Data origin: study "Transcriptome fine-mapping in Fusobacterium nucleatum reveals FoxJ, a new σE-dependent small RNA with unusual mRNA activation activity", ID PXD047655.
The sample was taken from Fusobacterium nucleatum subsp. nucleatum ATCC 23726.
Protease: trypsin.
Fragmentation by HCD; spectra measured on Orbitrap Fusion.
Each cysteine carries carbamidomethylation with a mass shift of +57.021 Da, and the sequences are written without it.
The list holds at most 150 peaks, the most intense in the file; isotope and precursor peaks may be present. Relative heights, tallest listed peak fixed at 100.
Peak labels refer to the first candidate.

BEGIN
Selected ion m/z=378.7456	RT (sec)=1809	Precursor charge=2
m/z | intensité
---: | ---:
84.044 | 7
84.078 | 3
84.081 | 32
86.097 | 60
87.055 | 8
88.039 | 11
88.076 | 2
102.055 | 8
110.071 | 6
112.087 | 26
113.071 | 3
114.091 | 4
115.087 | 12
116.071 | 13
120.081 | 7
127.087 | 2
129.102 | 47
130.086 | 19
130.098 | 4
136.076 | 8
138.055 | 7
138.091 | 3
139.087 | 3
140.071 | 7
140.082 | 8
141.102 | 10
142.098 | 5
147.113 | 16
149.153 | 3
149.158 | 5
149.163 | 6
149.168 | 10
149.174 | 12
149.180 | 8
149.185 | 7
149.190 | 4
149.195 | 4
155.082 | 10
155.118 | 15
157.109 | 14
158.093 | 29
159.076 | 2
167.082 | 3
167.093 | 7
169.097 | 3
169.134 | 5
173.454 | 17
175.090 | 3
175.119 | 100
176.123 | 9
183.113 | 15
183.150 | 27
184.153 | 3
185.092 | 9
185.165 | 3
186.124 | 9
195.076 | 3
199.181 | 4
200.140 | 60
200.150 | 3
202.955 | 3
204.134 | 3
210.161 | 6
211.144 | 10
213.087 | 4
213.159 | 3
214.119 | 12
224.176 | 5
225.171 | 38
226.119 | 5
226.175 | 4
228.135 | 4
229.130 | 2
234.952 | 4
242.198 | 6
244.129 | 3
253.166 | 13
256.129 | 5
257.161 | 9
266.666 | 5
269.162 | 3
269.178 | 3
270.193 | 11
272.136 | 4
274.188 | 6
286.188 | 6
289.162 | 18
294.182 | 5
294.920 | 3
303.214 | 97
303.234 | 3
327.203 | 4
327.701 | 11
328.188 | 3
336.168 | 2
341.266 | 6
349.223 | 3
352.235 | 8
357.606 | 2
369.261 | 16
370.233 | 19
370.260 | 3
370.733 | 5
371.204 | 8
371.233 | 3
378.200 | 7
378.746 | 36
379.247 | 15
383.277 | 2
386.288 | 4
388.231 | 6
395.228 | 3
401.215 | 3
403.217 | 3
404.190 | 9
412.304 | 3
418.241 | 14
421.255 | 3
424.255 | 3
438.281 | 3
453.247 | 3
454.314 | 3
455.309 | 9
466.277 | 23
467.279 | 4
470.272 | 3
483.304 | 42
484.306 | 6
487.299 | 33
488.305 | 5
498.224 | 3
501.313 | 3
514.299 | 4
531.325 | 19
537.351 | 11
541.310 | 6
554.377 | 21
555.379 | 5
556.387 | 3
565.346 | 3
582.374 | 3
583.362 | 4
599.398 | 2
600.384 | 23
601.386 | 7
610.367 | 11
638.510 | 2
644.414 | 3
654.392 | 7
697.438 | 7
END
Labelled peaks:
175.119 → y1
274.188 → y2
501.313 → y5
600.384 → y6
483.304 → b5
582.374 → b6
157.109 → y1-H2O
158.093 → y1-NH3
257.161 → y2-NH3
583.362 → y6-NH3
466.277 → b5-NH3
565.346 → b6-NH3
455.309 → a5
554.377 → a6
370.233 → precursor-NH3++
378.746 → precursor++
112.087 → immonium R-NH3
176.123 → y1 M+1
370.733 → precursor-NH3++ M+1
371.233 → precursor-NH3++ M+2
379.247 → precursor++ M+1
467.279 → b5-NH3 M+1
484.306 → b5 M+1
555.379 → a6 M+1
556.387 → a6 M+2
601.386 → y6 M+1
Sequences that fit:
1. RVAVGVR, 0.80
2. something else, 0.20
Measured neutral mass: 755.477 Da